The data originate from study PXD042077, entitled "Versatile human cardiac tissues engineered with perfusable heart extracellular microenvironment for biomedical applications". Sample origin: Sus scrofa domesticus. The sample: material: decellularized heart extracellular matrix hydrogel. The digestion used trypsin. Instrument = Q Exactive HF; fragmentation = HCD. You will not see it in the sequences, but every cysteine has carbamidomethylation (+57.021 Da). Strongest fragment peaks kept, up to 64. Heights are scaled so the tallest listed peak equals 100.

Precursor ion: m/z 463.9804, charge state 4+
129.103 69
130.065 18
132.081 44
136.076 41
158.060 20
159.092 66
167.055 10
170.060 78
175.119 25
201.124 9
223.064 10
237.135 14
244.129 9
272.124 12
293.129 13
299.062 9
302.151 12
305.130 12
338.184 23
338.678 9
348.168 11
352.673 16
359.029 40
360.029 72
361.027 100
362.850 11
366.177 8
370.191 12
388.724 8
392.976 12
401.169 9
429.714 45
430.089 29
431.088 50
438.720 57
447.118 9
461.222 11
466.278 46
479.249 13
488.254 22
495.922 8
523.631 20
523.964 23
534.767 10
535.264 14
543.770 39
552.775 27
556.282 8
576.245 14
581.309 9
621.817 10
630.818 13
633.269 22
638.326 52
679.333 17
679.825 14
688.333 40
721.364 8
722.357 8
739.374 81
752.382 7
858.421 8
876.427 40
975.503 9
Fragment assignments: y1 (175.119), y2 (338.184), y3 (466.278), y4 (581.309), y5 (638.326), y6 (739.374), y6(2+) (370.191), y7 (876.427), y7(2+) (438.720), y8 (975.503), y8(2+) (488.254), y9(2+) (552.775), y11(2+) (630.818), y12(2+) (688.333), y13(2+) (752.382), y14(3+) (556.282), y6-H2O (721.364), y7-H2O (858.421), y7-H2O(2+) (429.714), y8-H2O(2+) (479.249), y9-H2O(2+) (543.770), y11-H2O(2+) (621.817), y12-H2O(2+) (679.333), y12-NH3(2+) (679.825), b3-NH3 (461.222), b4-NH3 (576.245), b5-NH3 (633.269), b6-H2O(2+) (366.177), VH internal (237.135), KD internal (244.129), DGV internal (272.124), DGVE internal (401.169), imm. Y (136.076), imm. W (159.092)
Proposed peptide: WYKDGVEVHTGDKYR
ID confidence: 99%
Theoretical neutral mass: 1851.8904 Da | Mass error: +1.1 ppm | Matched intensity: 52% | Measured neutral mass: 1851.892 Da